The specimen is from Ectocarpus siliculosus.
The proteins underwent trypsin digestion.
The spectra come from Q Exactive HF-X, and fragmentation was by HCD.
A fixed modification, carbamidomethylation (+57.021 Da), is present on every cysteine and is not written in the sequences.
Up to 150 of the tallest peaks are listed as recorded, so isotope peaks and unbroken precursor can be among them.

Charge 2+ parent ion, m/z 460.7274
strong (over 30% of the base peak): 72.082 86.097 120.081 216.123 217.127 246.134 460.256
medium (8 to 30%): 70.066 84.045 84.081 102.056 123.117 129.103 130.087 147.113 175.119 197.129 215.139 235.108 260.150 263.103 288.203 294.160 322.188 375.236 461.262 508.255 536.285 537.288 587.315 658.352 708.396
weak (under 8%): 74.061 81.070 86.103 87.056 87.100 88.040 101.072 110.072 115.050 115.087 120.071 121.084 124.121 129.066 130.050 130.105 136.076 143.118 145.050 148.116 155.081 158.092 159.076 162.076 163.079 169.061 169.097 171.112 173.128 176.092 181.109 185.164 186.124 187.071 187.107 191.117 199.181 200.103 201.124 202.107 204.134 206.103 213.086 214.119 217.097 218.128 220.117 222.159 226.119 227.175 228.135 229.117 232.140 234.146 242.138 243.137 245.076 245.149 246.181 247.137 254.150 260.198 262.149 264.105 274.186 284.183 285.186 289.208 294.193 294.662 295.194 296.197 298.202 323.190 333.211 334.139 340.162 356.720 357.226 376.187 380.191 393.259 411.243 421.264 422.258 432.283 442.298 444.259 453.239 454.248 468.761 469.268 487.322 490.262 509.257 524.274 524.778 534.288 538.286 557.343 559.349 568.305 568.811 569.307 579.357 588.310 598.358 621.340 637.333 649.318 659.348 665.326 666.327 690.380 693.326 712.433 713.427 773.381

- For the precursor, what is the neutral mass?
  919.440 Da, i.e. (m/z − 1.00728) × 2.

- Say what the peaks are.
  70.07 = imm. P, 86.10 = imm. L/I, 87.10 = imm. L/I M+1, 88.04 = imm. D, 120.08 = imm. F, 121.08 = imm. F M+1, 158.09 = y1-NH3, 175.12 = y1, 235.11 = a2, 262.15 = y2, 263.10 = b2, 264.11 = b2 M+1, 294.16 = y5++, 294.66 = y5++ M+1, 334.14 = b3, 357.23 = y3-H2O, 375.24 = y3, 490.26 = y4, 587.32 = y5, 658.35 = y6, 773.38 = y7

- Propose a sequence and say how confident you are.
  1) FDAPDISR 99%